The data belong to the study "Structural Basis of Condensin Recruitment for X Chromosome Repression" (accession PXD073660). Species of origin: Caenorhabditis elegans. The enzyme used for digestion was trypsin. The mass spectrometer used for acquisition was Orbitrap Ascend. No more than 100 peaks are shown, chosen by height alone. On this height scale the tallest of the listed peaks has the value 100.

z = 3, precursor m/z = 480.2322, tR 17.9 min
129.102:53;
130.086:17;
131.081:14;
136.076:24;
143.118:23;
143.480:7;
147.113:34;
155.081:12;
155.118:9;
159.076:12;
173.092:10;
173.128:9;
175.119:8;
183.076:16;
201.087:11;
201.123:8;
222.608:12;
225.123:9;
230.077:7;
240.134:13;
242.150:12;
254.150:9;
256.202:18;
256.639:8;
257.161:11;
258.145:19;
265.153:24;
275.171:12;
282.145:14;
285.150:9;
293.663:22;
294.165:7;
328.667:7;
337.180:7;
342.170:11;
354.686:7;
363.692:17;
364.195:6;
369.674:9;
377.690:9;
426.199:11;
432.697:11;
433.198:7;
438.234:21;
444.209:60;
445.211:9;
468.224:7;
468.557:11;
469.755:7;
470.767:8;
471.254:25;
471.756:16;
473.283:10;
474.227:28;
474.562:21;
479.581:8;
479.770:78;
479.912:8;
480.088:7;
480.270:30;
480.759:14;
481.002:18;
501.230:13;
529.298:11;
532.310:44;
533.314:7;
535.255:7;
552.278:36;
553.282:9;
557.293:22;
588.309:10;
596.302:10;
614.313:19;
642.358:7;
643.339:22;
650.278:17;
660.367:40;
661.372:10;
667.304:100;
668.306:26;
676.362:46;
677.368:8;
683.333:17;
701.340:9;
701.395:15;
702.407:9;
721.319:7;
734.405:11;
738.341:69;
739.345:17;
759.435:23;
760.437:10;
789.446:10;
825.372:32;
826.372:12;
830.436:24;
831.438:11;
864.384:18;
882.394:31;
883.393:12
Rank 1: [Delta:H(2)C(2)]-SKSDIGSADNYQK, more likely than not
Annotated peaks:
147.113 → y1
275.171 → y2
438.234 → y3
552.278 → y4
667.304 → y5
738.341 → y6
369.674 → y6^2
825.372 → y7
882.394 → y8
242.150 → b2
444.209 → b4
222.608 → b4^2
557.293 → b5
614.313 → b6
701.340 → b7
501.230 → b10^2
129.102 → y1-H2O
130.086 → y1-NH3
257.161 → y2-H2O
258.145 → y2-NH3
535.255 → y4-NH3
650.278 → y5-NH3
721.319 → y6-NH3
864.384 → y8-H2O
432.697 → y8-H2O^2
225.123 → b2-NH3
426.199 → b4-H2O
596.302 → b6-H2O
683.333 → b7-H2O
342.170 → b7-H2O^2
377.690 → b8-H2O^2
529.298 → a5
474.227 → parent-H2O^3
131.081 → SA-CO internal
159.076 → SA internal
230.077 → DN internal
136.076 → immonium Y
433.198 → y8-H2O^2 isotope
445.211 → b4 isotope
474.562 → parent-H2O^3 isotope
553.282 → y4 isotope
668.306 → y5 isotope
739.345 → y6 isotope
826.372 → y7 isotope
883.393 → y8 isotope